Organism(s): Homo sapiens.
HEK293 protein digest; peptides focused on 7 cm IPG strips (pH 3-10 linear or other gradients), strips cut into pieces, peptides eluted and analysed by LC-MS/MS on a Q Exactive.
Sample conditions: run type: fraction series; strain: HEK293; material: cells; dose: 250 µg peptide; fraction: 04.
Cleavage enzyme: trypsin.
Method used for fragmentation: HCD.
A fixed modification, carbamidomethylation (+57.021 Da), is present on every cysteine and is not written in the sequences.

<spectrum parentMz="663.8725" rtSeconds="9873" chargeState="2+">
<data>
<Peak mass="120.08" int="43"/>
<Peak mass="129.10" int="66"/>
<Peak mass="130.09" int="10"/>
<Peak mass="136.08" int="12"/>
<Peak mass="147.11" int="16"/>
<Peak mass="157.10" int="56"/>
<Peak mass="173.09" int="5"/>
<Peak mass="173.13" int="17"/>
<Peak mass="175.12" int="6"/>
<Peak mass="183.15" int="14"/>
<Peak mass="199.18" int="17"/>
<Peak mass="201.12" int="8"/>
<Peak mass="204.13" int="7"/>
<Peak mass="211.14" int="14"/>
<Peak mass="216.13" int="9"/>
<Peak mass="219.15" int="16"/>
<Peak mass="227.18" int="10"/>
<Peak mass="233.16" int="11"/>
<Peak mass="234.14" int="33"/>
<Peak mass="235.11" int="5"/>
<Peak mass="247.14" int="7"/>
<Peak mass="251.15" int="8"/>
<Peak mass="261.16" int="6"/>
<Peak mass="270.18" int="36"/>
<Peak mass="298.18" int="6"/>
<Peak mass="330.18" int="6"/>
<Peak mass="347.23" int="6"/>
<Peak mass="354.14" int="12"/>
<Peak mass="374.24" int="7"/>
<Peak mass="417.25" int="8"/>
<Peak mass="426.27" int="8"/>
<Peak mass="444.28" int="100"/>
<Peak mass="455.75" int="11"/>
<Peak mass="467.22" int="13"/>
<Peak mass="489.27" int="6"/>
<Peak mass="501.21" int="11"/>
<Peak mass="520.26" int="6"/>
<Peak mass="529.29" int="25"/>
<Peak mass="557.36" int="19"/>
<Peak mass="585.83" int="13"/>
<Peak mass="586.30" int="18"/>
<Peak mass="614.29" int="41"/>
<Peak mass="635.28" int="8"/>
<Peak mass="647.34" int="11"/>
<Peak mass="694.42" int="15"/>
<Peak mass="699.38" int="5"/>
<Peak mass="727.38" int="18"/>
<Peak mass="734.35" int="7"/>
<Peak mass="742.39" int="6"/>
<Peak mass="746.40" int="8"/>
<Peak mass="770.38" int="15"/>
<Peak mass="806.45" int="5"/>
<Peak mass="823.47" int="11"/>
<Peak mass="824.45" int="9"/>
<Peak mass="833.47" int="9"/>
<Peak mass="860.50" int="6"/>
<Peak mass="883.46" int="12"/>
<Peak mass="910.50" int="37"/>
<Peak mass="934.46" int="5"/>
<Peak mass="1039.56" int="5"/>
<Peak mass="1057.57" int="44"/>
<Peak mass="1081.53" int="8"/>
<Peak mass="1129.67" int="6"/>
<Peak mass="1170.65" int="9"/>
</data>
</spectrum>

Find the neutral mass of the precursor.
That works out to 1325.730 Da: (m/z − 1.00728) × 2.

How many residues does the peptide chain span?
It contains 11 residues.

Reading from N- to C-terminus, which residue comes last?
Lysine, i.e. K.

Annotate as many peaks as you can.
  120.08 F immonium
  129.10 a1
  130.09 y1-17
  147.11 y1
  157.10 b1
  173.13 LS-28 internal
  183.15 LP-28 internal
  201.12 LS internal
  211.14 LP internal
  216.13 y2-18
  233.16 IF-28 internal
  234.14 y2
  235.11 FS internal
  251.15 HL internal
  261.16 IF internal
  270.18 b2
  298.18 PLS internal
  347.23 y3
  354.14 SEH internal
  417.25 b3
  426.27 y4-18
  444.28 y4
  455.75 y8^2
  467.22 SEHL internal
  501.21 FSEH internal
  529.29 y9^2
  557.36 y5
  585.83 y10^2
  694.42 y6
  742.39 a6
  770.38 b6
  823.47 y7
  883.46 b7
  910.50 y8
  1039.56 y9-18
  1057.57 y9
  1170.65 y10

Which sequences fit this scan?
[Carbamyl]-IIFSEHLPLSK - 99%

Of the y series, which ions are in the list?
y1, y2, y3, y4, y5, y6, y7, y8, y9 and y10.

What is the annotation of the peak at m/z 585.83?
Peak at m/z 585.83, assigned y10^2: the last 10 residues (IFSEHLPLSK), charge 2+.

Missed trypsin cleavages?
No site was missed.